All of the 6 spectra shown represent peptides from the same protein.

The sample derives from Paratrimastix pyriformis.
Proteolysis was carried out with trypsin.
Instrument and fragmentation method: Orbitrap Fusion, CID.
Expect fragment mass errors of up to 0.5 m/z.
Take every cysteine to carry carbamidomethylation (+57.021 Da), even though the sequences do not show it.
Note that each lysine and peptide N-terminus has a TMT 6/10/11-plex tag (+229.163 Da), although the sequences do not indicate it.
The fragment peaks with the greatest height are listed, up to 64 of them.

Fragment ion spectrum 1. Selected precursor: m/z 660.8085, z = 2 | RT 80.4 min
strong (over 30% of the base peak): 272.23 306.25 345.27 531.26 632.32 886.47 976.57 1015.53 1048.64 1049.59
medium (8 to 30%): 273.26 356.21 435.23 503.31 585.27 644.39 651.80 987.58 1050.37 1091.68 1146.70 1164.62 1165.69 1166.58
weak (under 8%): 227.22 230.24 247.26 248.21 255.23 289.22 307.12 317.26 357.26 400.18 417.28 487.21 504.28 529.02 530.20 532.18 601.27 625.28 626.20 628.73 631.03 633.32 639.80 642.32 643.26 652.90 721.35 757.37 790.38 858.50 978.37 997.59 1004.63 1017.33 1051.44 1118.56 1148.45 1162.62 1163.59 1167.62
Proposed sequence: DWEPEEMR (prob. 0.99)
Peaks accounted for: 289.22 (y2-NH3), 306.25 (y2), 317.26 (a1), 345.27 (b1), 417.28 (y3-H2O), 435.23 (y3), 503.31 (a2), 531.26 (b2), 532.18 (b2 iso1), 632.32 (a3), 642.32 (b3-H2O), 644.39 (y5-NH3), 651.80 (p-H2O++), 757.37 (b4), 790.38 (y6), 858.50 (a5), 886.47 (b5), 976.57 (y7), 987.58 (a6), 997.59 (b6-H2O), 1015.53 (b6), 1118.56 (a7), 1146.70 (b7)

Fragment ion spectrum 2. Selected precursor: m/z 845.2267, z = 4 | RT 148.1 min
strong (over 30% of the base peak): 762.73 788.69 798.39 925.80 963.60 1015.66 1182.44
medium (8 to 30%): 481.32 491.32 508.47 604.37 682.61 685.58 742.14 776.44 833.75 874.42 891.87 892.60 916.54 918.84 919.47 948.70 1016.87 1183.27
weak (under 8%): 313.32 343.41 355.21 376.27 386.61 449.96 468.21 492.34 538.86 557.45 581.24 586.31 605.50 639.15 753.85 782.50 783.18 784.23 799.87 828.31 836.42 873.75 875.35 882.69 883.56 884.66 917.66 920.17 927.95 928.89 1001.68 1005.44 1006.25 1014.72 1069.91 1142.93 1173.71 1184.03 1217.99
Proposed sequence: TILQSSGVPQELLSTACSSIDKLDK (prob. 0.99)
Peaks accounted for: 376.27 (y1), 481.32 (y4++), 491.32 (y2), 492.34 (y2 iso1), 508.47 (b8++), 538.86 (y5++), 557.45 (b3), 604.37 (y3), 605.50 (y3 iso1), 682.61 (y8++), 685.58 (b4 or b11++), 742.14 (b12++), 762.73 (y9++), 788.69 (y17+++), 798.39 (b13++), 891.87 (y12++), 916.54 (b7), 917.66 (b7 iso1), 948.70 (y13++), 1015.66 (b8), 1182.44 (y17++)

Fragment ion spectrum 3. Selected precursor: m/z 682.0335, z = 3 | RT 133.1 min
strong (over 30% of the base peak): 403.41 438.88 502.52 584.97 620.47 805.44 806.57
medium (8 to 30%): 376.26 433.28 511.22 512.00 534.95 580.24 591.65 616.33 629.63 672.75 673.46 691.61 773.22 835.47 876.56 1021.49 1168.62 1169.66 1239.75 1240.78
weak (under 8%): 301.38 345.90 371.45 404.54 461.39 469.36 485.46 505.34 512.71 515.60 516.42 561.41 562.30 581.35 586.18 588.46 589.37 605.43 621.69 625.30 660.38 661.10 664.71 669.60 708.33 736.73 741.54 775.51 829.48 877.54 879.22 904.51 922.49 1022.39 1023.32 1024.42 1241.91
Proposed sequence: YDDLVSVFAPQM[Oxidation]GK (prob. 0.99)
Peaks accounted for: 376.26 (y1), 403.41 (y5++), 433.28 (y2), 438.88 (y6++), 502.52 (b7-H2O++), 511.22 (b7++), 580.24 (y3), 581.35 (y3 iso1), 584.97 (b8++), 620.47 (b9++), 708.33 (y4), 805.44 (y5), 835.47 (b5), 876.56 (y6), 877.54 (y6 iso1), 904.51 (b6-H2O), 922.49 (b6), 1021.49 (b7), 1022.39 (b7 iso1), 1168.62 (b8), 1169.66 (b8 iso1), 1239.75 (b9)

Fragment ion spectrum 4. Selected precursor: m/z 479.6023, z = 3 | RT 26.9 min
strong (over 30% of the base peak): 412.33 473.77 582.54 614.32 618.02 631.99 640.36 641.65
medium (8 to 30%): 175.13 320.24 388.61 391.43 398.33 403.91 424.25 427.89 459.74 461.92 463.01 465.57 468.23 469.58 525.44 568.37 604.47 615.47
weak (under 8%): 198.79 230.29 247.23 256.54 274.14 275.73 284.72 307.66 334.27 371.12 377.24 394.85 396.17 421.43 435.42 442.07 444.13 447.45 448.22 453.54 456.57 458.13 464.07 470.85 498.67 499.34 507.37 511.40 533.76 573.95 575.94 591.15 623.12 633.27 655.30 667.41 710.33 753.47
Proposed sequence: GHSGVRPENVR (prob. 0.99)
Peaks accounted for: 175.13 (y1), 274.14 (y2), 334.27 (b5++), 388.61 (b9+++), 412.33 (b6++), 424.25 (b2), 435.42 (y7++), 473.77 (p-H2O+++), 507.37 (y9++), 511.40 (b3), 525.44 (b8++), 568.37 (b4), 575.94 (y10++), 582.54 (b9++), 614.32 (y5), 615.47 (y5 iso1), 631.99 (b10++), 667.41 (b5)

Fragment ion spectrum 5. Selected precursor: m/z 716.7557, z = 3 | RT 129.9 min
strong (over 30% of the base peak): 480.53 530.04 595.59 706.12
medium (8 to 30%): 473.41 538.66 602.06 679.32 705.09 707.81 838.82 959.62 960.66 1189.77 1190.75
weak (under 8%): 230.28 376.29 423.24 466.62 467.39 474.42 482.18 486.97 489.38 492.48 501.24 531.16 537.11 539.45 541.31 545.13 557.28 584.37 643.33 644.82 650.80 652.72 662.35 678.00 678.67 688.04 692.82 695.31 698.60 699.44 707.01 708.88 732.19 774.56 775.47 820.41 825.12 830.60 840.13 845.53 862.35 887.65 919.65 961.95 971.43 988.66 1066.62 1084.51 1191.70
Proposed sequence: M[Oxidation]VNAALSSGLPPYLIK (prob. 0.99)
Peaks accounted for: 376.29 (y1), 480.53 (y6++), 489.38 (y2), 530.04 (b9-H2O++), 538.66 (b9++), 595.59 (b10++), 830.60 (b14++), 959.62 (y6), 960.66 (y6 iso1), 1189.77 (b10), 1190.75 (b10 iso1)

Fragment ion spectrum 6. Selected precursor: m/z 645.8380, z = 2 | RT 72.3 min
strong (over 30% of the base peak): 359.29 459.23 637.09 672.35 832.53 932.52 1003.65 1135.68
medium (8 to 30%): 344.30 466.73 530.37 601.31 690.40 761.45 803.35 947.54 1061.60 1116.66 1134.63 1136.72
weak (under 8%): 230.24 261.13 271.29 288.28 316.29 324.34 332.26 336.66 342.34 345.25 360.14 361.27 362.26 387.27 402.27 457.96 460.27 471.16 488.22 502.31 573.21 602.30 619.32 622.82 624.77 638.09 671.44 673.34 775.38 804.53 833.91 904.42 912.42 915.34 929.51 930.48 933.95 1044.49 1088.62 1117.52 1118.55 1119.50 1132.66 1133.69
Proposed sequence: NDAAAMEALR (prob. 0.99)
Peaks accounted for: 271.29 (y2-NH3), 288.28 (y2), 316.29 (a1), 342.34 (y3-NH3), 344.30 (b1), 359.29 (y3), 360.14 (y3 iso1), 459.23 (b2), 460.27 (b2 iso1), 488.22 (y4), 502.31 (a3), 530.37 (b3), 601.31 (b4), 619.32 (y5), 637.09 (p-H2O++), 672.35 (b5), 690.40 (y6), 761.45 (y7), 803.35 (b6), 804.53 (b6 iso1), 832.53 (y8), 929.51 (y9-H2O), 932.52 (b7), 947.54 (y9), 1003.65 (b8), 1116.66 (b9), 1117.52 (b9 iso1)

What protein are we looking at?
Histidine ammonia-lyase (PAPYR_117, A0ABQ8UWS1).

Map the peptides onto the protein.
GHSGVRPENVR (117-127), MVNAALSSGLPPYLIK (356-371), DWEPEEMR (599-606), TILQSSGVPQELLSTACSSIDKLDK (754-778), NDAAAMEALR (828-837), YDDLVSVFAPQMGK (895-908).

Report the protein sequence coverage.
84 of 1063 residues, which is 8%.